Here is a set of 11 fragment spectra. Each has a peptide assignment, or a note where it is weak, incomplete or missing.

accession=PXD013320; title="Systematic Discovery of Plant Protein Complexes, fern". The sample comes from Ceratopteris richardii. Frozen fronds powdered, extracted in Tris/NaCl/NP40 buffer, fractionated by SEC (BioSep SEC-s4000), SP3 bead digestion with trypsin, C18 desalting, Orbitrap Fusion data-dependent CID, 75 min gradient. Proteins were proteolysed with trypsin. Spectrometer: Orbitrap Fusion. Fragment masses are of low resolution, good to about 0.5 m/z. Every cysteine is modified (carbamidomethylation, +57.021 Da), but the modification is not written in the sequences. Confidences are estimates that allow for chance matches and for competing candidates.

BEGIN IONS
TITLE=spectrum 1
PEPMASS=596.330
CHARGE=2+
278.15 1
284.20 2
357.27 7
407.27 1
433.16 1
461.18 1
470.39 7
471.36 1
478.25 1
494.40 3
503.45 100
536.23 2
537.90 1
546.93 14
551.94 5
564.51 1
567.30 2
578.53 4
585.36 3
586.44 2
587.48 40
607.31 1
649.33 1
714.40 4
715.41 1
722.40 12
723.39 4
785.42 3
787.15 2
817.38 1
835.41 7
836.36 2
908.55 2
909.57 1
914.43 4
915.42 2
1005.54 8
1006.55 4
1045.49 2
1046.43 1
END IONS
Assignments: 284.20 is b3, 357.27 is y3, 470.39 is y4, 471.36 is y4 M+1, 494.40 is y8-H2O²⁺, 503.45 is y8²⁺, 546.93 is y9²⁺, 567.30 is y5-H2O, 585.36 is y5, 587.48 is prec-H2O²⁺, 607.31 is b5, 722.40 is y6, 723.39 is y6 M+1, 835.41 is b7, 836.36 is b7 M+1, 908.55 is y7, 909.57 is y7 M+1, 914.43 is b8-H2O, 915.42 is b8-H2O M+1, 1005.54 is y8, 1006.55 is y8 M+1, 1045.49 is b9, 1046.43 is b9 M+1
Hits:
#1 VSPWHDIPLK, 99%
Theoretical neutral mass: 1190.6448 Da
Bonds covered: 8 of 9
Protein's organism: Ceratopteris richardii

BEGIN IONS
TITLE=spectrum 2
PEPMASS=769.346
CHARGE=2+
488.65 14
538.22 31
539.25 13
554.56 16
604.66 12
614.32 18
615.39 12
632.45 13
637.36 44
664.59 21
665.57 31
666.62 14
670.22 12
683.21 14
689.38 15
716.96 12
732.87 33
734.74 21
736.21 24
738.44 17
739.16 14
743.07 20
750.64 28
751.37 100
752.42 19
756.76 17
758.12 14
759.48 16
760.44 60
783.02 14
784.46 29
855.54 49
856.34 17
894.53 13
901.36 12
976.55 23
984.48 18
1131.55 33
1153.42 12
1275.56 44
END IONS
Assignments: 538.22 is y4, 539.25 is y4 M+1, 637.36 is y5, 683.21 is b6, 760.44 is prec-H2O²⁺, 784.46 is y6, 855.54 is y7, 901.36 is b8, 984.48 is y8, 1131.55 is y9, 1275.56 is y11
Hits:
#1 DFGSFEAFVDEFK, 99%
Theoretical neutral mass: 1536.6773 Da
Bonds covered: 7 of 12
Protein's organism: Ceratopteris richardii

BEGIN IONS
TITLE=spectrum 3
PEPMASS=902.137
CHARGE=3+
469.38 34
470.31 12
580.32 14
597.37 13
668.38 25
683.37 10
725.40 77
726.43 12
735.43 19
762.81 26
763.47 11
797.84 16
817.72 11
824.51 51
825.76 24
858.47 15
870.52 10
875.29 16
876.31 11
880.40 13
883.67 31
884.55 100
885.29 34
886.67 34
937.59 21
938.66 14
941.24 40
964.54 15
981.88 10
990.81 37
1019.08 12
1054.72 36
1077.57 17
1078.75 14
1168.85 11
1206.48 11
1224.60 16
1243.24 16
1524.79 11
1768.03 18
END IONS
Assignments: 469.38 is y4, 470.31 is y4 M+1, 580.32 is y5-NH3, 597.37 is y5, 668.38 is y6, 725.40 is y7, 726.43 is y7 M+1, 735.43 is b6, 762.81 is b15²⁺, 824.51 is y8, 884.55 is b18²⁺, 937.59 is y9, 938.66 is y9 M+1, 941.24 is b19²⁺, 964.54 is b9, 990.81 is b20²⁺, 1019.08 is b21²⁺, 1054.72 is b22²⁺, 1077.57 is b10, 1078.75 is b10 M+1, 1224.60 is b11, 1524.79 is b15, 1768.03 is b18
Hits:
#1 FPYDLVGTALFGDGASGVIVGAQPQPK, 90%
Theoretical neutral mass: 2703.3908 Da
Bonds covered: 11 of 26
Protein's organism: Ceratopteris richardii

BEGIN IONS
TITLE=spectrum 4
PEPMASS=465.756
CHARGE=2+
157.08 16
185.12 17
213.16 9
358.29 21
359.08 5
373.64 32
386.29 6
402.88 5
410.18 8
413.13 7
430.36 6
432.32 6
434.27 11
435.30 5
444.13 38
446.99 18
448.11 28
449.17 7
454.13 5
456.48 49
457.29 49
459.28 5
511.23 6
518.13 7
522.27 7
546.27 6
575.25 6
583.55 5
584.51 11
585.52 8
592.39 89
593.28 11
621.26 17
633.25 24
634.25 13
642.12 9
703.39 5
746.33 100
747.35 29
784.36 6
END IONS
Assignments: 157.08 is a2, 185.12 is b2, 373.64 is y6²⁺, 413.13 is b4, 430.36 is y7²⁺, 456.48 is prec-H2O²⁺, 518.13 is y4, 621.26 is b6, 633.25 is y5, 746.33 is y6, 747.35 is y6 M+1, 784.36 is b7
Hits:
#1 AIIDAHYK, 99%
Theoretical neutral mass: 929.4971 Da
Bonds covered: 6 of 7

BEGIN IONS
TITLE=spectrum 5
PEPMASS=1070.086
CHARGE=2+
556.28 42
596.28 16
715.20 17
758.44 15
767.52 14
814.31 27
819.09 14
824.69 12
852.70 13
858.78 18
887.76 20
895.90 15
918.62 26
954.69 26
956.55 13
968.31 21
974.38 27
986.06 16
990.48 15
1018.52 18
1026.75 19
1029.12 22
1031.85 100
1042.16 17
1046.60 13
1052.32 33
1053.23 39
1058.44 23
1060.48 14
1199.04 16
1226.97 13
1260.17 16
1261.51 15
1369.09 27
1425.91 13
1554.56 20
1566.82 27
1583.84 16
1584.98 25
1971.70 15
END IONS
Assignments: 556.28 is y5, 715.20 is b8, 767.52 is y7-NH3, 814.31 is b9, 954.69 is y9, 1566.82 is b17-NH3, 1583.84 is b17
Hits:
#1 AVSDITGAVVNSAGLDIPALQK, 60%
#2 anything else, 40%

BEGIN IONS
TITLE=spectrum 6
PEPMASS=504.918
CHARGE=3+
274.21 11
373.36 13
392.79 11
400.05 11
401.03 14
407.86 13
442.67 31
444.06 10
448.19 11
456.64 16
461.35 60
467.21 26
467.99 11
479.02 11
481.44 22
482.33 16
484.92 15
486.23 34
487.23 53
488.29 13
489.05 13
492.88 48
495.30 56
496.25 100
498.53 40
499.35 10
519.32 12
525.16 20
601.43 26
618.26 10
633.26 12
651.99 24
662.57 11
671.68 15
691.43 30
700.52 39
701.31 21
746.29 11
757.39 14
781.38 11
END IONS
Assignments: 456.64 is b8²⁺, 481.44 is y9²⁺, 601.43 is y6, 651.99 is y12²⁺, 700.52 is y13²⁺ or y7
Hits:
#1 LPGFHTCVGTGNPR, 90%
Theoretical neutral mass: 1511.7303 Da
Bonds covered: 3 of 13
Protein's organism: Ceratopteris richardii

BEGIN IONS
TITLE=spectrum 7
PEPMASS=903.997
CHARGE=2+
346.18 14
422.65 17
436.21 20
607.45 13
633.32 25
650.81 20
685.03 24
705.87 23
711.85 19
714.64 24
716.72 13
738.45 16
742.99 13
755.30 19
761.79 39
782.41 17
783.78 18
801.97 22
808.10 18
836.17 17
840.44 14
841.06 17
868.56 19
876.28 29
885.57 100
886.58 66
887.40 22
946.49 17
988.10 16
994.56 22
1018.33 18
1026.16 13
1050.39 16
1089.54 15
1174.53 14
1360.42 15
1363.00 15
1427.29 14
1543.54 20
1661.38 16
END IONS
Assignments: 633.32 is b5, 946.49 is y10, 1174.53 is y12
Hits:
#1 VQYLEDIATLTGGTVVK, 60%
#2 anything else, 40%

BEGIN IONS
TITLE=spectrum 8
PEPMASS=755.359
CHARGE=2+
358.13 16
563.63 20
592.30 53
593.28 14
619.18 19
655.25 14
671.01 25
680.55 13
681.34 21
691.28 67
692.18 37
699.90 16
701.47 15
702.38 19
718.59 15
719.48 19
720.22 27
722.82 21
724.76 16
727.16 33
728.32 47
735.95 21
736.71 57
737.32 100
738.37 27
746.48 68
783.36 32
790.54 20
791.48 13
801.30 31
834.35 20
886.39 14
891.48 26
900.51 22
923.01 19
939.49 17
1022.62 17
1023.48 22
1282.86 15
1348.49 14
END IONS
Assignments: 358.13 is y3-H2O, 592.30 is y5, 593.28 is y5 M+1, 619.18 is b6, 655.25 is y12²⁺, 691.28 is y6, 692.18 is y6 M+1, 702.38 is b7-H2O, 720.22 is b7, 746.48 is prec-H2O²⁺, 790.54 is y7, 791.48 is y7 M+1, 801.30 is b8-H2O, 891.48 is y8, 900.51 is b9-H2O, 1022.62 is y9
Hits:
#1 EAGETMTVVSEQTK, 90%
Theoretical neutral mass: 1508.7028 Da
Bonds covered: 6 of 13
Protein's organism: Ceratopteris richardii

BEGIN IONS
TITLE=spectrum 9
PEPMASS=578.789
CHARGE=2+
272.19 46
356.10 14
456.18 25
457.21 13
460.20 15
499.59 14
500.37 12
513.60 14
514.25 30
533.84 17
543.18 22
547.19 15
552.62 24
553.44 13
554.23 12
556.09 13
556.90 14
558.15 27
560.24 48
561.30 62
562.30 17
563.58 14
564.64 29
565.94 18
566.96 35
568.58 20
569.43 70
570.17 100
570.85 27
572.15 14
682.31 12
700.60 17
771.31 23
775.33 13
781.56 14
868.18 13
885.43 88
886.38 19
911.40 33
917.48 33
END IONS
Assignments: 272.19 is y2 or b3, 514.25 is y10²⁺, 570.17 is prec-H2O²⁺, 771.31 is y7, 885.43 is y8, 886.38 is y8 M+1
Hits:
#1 (+42.01)-SAANANSNLPR, 99%
Theoretical neutral mass: 1155.5632 Da
Bonds covered: 3 of 10
Protein's organism: Ceratopteris richardii

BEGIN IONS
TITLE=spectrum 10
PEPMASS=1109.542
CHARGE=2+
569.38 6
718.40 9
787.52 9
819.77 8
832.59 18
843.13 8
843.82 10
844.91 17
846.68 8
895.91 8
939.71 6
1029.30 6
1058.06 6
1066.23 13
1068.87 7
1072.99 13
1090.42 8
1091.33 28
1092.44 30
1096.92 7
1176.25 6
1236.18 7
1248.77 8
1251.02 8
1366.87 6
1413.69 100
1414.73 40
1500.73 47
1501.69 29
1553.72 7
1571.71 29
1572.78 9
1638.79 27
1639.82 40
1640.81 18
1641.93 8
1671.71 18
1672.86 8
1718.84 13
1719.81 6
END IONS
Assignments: 718.40 is b7, 787.52 is b8-H2O, 1413.69 is y12, 1414.73 is y12 M+1, 1500.73 is y13, 1501.69 is y13 M+1, 1553.72 is y14-H2O, 1571.71 is y14, 1572.78 is y14 M+1, 1671.71 is b15-H2O, 1672.86 is b15-H2O M+1, 1718.84 is y15, 1719.81 is y15 M+1
Hits:
#1 ADSILFASPEYNYSMTAPLK, 60%
#2 anything else, 40%

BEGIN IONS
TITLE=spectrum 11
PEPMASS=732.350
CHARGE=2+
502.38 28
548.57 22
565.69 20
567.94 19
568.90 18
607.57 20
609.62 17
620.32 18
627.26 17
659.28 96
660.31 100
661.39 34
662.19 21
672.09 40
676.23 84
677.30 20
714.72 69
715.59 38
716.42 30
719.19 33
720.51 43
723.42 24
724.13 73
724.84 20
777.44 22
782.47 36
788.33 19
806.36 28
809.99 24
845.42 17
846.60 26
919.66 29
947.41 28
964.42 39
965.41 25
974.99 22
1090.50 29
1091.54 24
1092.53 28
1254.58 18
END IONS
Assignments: 627.26 is y12²⁺, 659.28 is y7, 676.23 is y13²⁺, 723.42 is prec-H2O²⁺, 777.44 is a7, 845.42 is y8, 1090.50 is y11, 1091.54 is y11 M+1
Hits:
#1 LPYGSTWPGEGSGR, 90%
Theoretical neutral mass: 1462.6841 Da
Bonds covered: 5 of 13